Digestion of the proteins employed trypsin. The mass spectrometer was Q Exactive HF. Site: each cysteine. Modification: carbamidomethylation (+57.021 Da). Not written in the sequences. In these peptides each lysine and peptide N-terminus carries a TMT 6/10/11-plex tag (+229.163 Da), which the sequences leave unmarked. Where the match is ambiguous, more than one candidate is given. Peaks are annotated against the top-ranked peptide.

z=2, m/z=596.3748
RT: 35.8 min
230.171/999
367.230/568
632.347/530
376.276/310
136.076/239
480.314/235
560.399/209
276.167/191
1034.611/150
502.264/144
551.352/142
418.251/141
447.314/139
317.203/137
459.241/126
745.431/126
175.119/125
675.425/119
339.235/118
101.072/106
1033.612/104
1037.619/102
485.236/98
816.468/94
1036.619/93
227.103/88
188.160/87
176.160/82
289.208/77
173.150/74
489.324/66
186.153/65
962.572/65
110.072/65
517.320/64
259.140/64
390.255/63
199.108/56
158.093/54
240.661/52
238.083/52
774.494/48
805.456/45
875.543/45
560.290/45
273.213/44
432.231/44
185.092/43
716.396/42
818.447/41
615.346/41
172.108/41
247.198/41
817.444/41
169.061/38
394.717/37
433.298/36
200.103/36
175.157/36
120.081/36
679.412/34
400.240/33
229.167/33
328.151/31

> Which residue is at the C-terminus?
Lysine, K.

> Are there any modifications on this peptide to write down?
No modifications to list.

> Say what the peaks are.
376.276 y1
447.314 y2
560.399 y3
675.425 y4
774.494 y5
875.543 y6
317.203 b1
418.251 b2
517.320 b3
632.347 b4
745.431 b5
816.468 b6
400.240 b2-H2O
289.208 a1
390.255 a2
489.324 a3
230.171 intact tag

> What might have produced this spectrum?
1) STVDLAK: 99%

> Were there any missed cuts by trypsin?
There are none.